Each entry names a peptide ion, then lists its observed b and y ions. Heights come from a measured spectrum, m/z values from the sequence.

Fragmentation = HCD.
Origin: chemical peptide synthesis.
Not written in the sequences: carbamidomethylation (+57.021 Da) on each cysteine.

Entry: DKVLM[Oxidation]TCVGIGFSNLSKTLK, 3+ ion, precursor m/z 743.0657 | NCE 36
mz 147.11 i 100 annotation y1
mz 244.13 i 74 annotation b2
mz 260.20 i 41 annotation y2
mz 302.16 i 6 annotation b5^2
mz 343.20 i 53 annotation b3
mz 345.23 i 3 annotation y6^2
mz 352.69 i 13 annotation b6^2
mz 361.24 i 39 annotation y3
mz 402.25 i 10 annotation y7^2
mz 432.70 i 8 annotation b7^2
mz 445.77 i 29 annotation y8^2
mz 456.28 i 30 annotation b4
mz 489.34 i 27 annotation y4
mz 510.75 i 13 annotation b9^2
mz 519.30 i 13 annotation y9^2
mz 547.81 i 38 annotation y10^2
mz 576.37 i 73 annotation y5
mz 595.80 i 7 annotation b11^2
mz 603.32 i 21 annotation b5
mz 604.36 i 12 annotation y11^2
mz 632.87 i 11 annotation y12^2
mz 682.40 i 5 annotation y13^2
mz 689.46 i 31 annotation y6
mz 704.36 i 18 annotation b6
mz 762.42 i 8 annotation y14^2
mz 803.50 i 41 annotation y7
mz 812.94 i 12 annotation y15^2
mz 864.40 i 31 annotation b7
mz 886.46 i 11 annotation y16^2
mz 890.53 i 80 annotation y8
mz 943.00 i 8 annotation y17^2
mz 963.46 i 12 annotation b8
mz 992.53 i 13 annotation y18^2
mz 1020.49 i 61 annotation b9
mz 1037.60 i 26 annotation y9
mz 1056.58 i 9 annotation y19^2
mz 1094.62 i 98 annotation y10
mz 1133.57 i 11 annotation b10
mz 1190.59 i 13 annotation b11
mz 1207.70 i 8 annotation y11
mz 1264.73 i 29 annotation y12

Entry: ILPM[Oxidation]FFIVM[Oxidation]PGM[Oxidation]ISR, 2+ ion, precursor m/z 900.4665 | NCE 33
mz 175.12 i 11 annotation y1
mz 227.18 i 12 annotation b2
mz 262.15 i 12 annotation y2
mz 324.23 i 2 annotation b3
mz 375.24 i 9 annotation y3
mz 471.26 i 2 annotation b4
mz 522.27 i 2 annotation y4
mz 579.29 i 5 annotation y5
mz 591.80 i 1 annotation y10^2
mz 618.33 i 4 annotation b5
mz 665.34 i 1 annotation y11^2
mz 676.34 i 100 annotation y6
mz 738.86 i 2 annotation y12^2
mz 765.40 i 8 annotation b6
mz 787.38 i 63 annotation y13^2
mz 823.38 i 47 annotation y7
mz 843.92 i 2 annotation y14^2
mz 878.48 i 2 annotation b7
mz 922.45 i 59 annotation y8
mz 1035.53 i 34 annotation y9
mz 1182.60 i 26 annotation y10
mz 1329.67 i 26 annotation y11
mz 1476.70 i 2 annotation y12
mz 1573.76 i 3 annotation y13

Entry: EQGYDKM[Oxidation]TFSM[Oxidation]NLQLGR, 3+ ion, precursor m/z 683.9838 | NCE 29
mz 175.12 i 14 annotation y1
mz 232.14 i 39 annotation y2
mz 258.11 i 28 annotation b2
mz 315.13 i 3 annotation b3
mz 345.22 i 53 annotation y3
mz 424.23 i 6 annotation y7^2
mz 467.74 i 6 annotation y8^2
mz 473.28 i 100 annotation y4
mz 586.37 i 50 annotation y5
mz 602.25 i 3 annotation b10^2
mz 700.41 i 82 annotation y6
mz 729.37 i 11 annotation y12^2
mz 786.88 i 15 annotation y13^2
mz 789.33 i 6 annotation b13^2
mz 847.45 i 31 annotation y7
mz 868.41 i 5 annotation y14^2
mz 896.92 i 66 annotation y15^2
mz 934.48 i 68 annotation y8
mz 969.40 i 6 annotation b8
mz 1081.55 i 13 annotation y9
mz 1116.47 i 5 annotation b9
mz 1182.59 i 13 annotation y10
mz 1329.63 i 4 annotation y11

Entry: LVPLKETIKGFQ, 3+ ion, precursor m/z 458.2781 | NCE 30
mz 147.08 i 38 annotation y1
mz 213.16 i 25 annotation b2
mz 240.13 i 3 annotation y4^2
mz 294.14 i 5 annotation y2
mz 351.17 i 3 annotation y3
mz 475.77 i 32 annotation y8^2
mz 479.26 i 16 annotation y4
mz 532.31 i 10 annotation y9^2
mz 580.84 i 100 annotation y10^2
mz 592.35 i 6 annotation y5
mz 630.37 i 3 annotation y11^2
mz 693.39 i 13 annotation y6
mz 822.44 i 17 annotation y7
mz 950.53 i 22 annotation y8
mz 1063.61 i 4 annotation y9

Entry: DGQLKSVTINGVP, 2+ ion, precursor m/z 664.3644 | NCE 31
mz 116.07 i 100 annotation y1
mz 173.06 i 4 annotation b2
mz 215.14 i 8 annotation y2
mz 301.11 i 13 annotation b3
mz 414.20 i 12 annotation b4
mz 457.77 i 4 annotation y9^2
mz 528.79 i 6 annotation b10^2
mz 542.29 i 4 annotation b5
mz 557.30 i 56 annotation b11^2
mz 629.33 i 8 annotation b6
mz 728.39 i 11 annotation b7
mz 829.44 i 28 annotation b8
mz 942.53 i 18 annotation b9
mz 1056.57 i 4 annotation b10
mz 1113.59 i 29 annotation b11

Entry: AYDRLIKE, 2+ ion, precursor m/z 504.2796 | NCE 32
mz 148.06 i 29 annotation y1
mz 235.11 i 3 annotation b2
mz 276.16 i 42 annotation y2
mz 329.72 i 4 annotation y5^2
mz 389.24 i 6 annotation y3
mz 468.76 i 9 annotation y7^2
mz 506.24 i 22 annotation b4
mz 619.32 i 42 annotation b5
mz 658.42 i 5 annotation y5
mz 732.40 i 100 annotation b6
mz 773.45 i 32 annotation y6
mz 860.50 i 25 annotation b7
mz 936.51 i 8 annotation y7

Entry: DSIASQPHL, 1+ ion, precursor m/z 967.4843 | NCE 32
mz 269.16 i 29 annotation y2
mz 316.15 i 10 annotation b3
mz 366.21 i 100 annotation y3
mz 387.19 i 13 annotation b4
mz 474.22 i 3 annotation b5
mz 494.27 i 1 annotation y4
mz 581.30 i 7 annotation y5
mz 602.28 i 3 annotation b6
mz 652.34 i 5 annotation y6
mz 765.43 i 3 annotation y7
mz 836.39 i 6 annotation b8
mz 852.46 i 5 annotation y8

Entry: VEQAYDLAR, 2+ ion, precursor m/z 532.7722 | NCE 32
mz 175.12 i 30 annotation y1
mz 229.12 i 6 annotation b2
mz 246.16 i 11 annotation y2
mz 319.17 i 6 annotation y5^2
mz 357.18 i 7 annotation b3
mz 359.24 i 39 annotation y3
mz 474.27 i 49 annotation y4
mz 637.33 i 70 annotation y5
mz 708.37 i 100 annotation y6
mz 819.39 i 35 annotation b7
mz 836.43 i 61 annotation y7

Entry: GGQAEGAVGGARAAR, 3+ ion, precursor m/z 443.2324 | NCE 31
mz 115.05 i 10 annotation b2
mz 175.12 i 5 annotation y1
mz 243.11 i 18 annotation b3
mz 314.15 i 5 annotation b4
mz 317.19 i 1 annotation y3
mz 329.69 i 10 annotation y7^2
mz 379.23 i 10 annotation y8^2
mz 414.74 i 9 annotation y9^2
mz 443.25 i 100 annotation y10^2
mz 507.78 i 74 annotation y11^2
mz 543.29 i 100 annotation y12^2
mz 607.32 i 3 annotation y13^2
mz 658.37 i 2 annotation y7

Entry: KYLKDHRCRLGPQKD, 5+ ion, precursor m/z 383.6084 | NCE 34
mz 134.04 i 66 annotation y1
mz 244.13 i 20 annotation y4^2
mz 262.14 i 31 annotation y2
mz 292.17 i 9 annotation b2
mz 324.69 i 20 annotation b5^2
mz 377.20 i 9 annotation y9^3
mz 405.25 i 11 annotation b3
mz 422.89 i 100 annotation y10^3
mz 461.23 i 17 annotation y11^3
mz 476.59 i 3 annotation b11^3
mz 487.25 i 9 annotation y4
mz 503.93 i 26 annotation y12^3
mz 508.95 i 11 annotation b12^3
mz 541.62 i 11 annotation y13^3
mz 544.27 i 3 annotation y5
mz 633.83 i 14 annotation y10^2
mz 755.39 i 6 annotation y12^2
mz 762.91 i 9 annotation b12^2

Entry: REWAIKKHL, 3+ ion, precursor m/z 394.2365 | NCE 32
mz 132.10 i 19 annotation y1
mz 236.62 i 5 annotation b3^2
mz 263.18 i 3 annotation y4^2
mz 269.16 i 87 annotation y2
mz 286.15 i 30 annotation b2
mz 319.72 i 3 annotation y5^2
mz 397.26 i 16 annotation y3
mz 456.77 i 5 annotation b7^2
mz 472.23 i 46 annotation b3
mz 525.35 i 30 annotation y4
mz 543.27 i 100 annotation b4
mz 638.43 i 6 annotation y5
mz 656.35 i 20 annotation b5
mz 784.45 i 24 annotation b6
mz 912.54 i 27 annotation b7